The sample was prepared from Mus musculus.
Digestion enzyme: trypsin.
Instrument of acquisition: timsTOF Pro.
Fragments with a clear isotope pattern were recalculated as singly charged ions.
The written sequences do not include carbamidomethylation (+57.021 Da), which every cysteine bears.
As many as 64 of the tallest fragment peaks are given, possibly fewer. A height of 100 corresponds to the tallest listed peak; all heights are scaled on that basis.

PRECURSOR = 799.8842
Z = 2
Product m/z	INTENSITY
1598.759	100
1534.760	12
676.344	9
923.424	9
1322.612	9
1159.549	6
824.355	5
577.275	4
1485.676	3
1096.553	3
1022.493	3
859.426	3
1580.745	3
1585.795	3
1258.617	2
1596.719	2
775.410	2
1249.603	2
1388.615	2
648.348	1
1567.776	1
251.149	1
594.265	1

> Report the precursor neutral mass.
Take the m/z, subtract 1.00728, multiply what remains by 2, and you get 1597.754 Da.

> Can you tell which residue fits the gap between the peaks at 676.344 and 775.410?
The interval measures 99.066 and matches valine (V), residue mass 99.068.

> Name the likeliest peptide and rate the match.
IYYHVVETGSM(ox)GAR
Probability: 99%

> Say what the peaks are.
y6 at 594.265 | y8 +ET at 824.355 | y9 +V at 923.424 | y10 +V at 1022.493 | y11 +H at 1159.549 | y12 +Y at 1322.612 | y13 +Y at 1485.676 | b4 at 577.275 | b5 +V at 676.344 | b6 +V at 775.410 | y9-CH4SO at 859.426 | y12-CH4SO at 1258.617 | a5 at 648.348 | p at 1598.759

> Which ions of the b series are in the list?
b4, b5 and b6.

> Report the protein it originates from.
Transmembrane 9 superfamily member 2 (Tm9sf2, P58021), residues 215 to 228.

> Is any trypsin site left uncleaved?
The peptide contains none.